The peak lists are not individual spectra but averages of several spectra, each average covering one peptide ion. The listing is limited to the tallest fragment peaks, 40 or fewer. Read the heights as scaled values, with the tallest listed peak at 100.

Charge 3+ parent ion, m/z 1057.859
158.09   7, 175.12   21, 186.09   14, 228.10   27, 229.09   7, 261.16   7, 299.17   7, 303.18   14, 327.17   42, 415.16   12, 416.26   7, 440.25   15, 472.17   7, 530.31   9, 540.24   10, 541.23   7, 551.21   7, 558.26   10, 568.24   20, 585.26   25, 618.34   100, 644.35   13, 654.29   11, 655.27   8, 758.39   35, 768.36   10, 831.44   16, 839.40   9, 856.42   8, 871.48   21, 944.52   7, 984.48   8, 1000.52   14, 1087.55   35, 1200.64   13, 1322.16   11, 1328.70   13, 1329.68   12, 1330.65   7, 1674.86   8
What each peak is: y9+ (1087.55); y6+ (758.39); y1+ (175.12); y7+ (871.48); y2+ (303.18); y8+ (1000.52); y10+ (1200.64); y12+ (1328.70); y5+ (644.35); y12+ isotope (1329.68); y4+ (530.31); y1-NH3+ (158.09); y3+ (416.26)
Proposed sequence: TQAARN[+0.9840]ANDGISLAQTTEGALSEINNNLQR, probability 0.45 or TQAARNAN[+0.9840]DGISLAQTTEGALSEINNNLQR, probability 0.45

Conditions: The material is from Escherichia coli. Fragmentation was carried out by HCD.